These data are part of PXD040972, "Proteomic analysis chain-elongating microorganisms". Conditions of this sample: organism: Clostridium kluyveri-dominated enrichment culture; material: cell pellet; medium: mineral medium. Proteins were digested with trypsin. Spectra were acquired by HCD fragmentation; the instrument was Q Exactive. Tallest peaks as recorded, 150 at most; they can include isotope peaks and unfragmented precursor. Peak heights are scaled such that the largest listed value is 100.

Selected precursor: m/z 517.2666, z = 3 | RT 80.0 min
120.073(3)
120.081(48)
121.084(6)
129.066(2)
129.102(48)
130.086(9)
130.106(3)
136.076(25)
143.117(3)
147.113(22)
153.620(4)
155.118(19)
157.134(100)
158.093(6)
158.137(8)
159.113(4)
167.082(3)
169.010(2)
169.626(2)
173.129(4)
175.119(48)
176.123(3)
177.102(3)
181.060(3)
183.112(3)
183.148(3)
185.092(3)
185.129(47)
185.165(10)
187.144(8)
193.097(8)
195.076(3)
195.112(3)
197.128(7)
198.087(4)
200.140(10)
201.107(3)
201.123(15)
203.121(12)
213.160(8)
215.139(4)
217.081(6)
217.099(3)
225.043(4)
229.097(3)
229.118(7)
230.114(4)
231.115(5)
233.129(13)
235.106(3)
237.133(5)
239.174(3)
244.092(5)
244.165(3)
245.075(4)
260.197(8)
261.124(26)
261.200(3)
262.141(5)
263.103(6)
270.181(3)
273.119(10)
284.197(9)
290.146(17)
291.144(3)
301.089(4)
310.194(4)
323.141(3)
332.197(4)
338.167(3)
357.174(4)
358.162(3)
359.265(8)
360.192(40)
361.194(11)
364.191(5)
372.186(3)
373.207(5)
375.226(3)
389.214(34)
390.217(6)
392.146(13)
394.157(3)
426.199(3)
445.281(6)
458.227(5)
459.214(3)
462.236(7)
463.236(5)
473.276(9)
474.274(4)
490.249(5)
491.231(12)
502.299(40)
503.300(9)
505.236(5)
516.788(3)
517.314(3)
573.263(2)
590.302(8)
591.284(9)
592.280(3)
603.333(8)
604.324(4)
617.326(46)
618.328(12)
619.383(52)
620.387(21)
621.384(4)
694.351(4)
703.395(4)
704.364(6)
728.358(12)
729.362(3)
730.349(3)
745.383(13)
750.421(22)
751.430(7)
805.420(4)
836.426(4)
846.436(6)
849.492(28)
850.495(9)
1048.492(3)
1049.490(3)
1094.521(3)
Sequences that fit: {"AKFN(deam)ELTQDLVDR": 0.95}
Mods: deamidation on N4 | Molecular formula: C67H108N18O24 | Calculated mass: 1548.7784 Da | Mass error: -0.3 ppm | Matched intensity: 32% | Neutral mass: 1548.778 Da | Stretches of unproven order: A1-K2, F3-N4
Peaks accounted for: imm F (120.081) | imm F M+1 (121.084) | y_1-NH3 (158.093) | y_1 (175.119) | y_1 M+1 (176.123) | b_2-NH3 (183.112) | y_3²⁺ (195.112) | b_2 (200.140) | y_2-NH3 (273.119) | y_2 (290.146) | int. QDL (357.174) | int. N(deam)EL (358.162) | y_6-H2O²⁺ (364.191) | y_3-NH3 (372.186) | y_3 (389.214) | y_3 M+1 (390.217) | int. FN(deam)E (392.146) | b_8-H2O²⁺ (458.227) | b_4 (462.236) | y_4 (502.299) | y_4 M+1 (503.300) | b_5-H2O (573.263) | b_5 (591.284) | y_5 (617.326) | y_5 M+1 (618.328) | b_6 (704.364) | y_6-NH3 (728.358) | y_6-NH3 M+1 (729.362) | y_6 (745.383) | b_7 (805.420) | y_7 (846.436) | b_9 (1048.492) | b_9 M+1 (1049.490)